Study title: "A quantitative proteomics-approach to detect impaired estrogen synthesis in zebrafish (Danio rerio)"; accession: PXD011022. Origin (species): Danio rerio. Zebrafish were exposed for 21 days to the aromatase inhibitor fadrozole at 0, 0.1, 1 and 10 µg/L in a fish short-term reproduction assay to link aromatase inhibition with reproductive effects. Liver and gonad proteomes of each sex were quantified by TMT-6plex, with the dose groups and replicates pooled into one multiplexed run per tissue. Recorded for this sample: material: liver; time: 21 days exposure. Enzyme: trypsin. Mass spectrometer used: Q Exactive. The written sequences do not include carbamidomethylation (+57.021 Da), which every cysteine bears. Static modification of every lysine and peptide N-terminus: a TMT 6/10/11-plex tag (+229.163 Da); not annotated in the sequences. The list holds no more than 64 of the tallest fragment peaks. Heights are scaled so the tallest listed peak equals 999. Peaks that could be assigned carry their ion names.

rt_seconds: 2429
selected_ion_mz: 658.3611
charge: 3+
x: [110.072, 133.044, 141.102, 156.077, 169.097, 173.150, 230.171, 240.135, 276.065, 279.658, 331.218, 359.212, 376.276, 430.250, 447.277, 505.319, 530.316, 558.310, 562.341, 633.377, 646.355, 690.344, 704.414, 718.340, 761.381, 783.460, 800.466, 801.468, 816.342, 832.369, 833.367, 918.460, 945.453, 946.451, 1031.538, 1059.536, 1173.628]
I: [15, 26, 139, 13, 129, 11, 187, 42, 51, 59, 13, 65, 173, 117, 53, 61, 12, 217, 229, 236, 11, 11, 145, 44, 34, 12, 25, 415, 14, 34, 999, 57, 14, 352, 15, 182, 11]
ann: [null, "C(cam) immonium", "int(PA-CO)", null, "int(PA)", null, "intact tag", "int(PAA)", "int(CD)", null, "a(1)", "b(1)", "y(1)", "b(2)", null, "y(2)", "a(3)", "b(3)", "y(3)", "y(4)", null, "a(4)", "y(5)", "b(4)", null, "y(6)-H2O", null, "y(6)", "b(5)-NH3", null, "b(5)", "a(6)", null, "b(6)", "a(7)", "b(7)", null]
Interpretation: EAQCDILIPAAGEK
Confidence: 99%
Lower-ranked matches: n/a
Mods: only the fixed ones
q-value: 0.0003
From protein: glutamate dehydrogenase [NAD(P)(+)] (glud1b, Q6P3L9)
Residues: 357-370
Species: Danio rerio
Neutral mass: 1972.061 Da
Cleavage: one end was not made by the enzyme
Order not fixed by the main ion series: none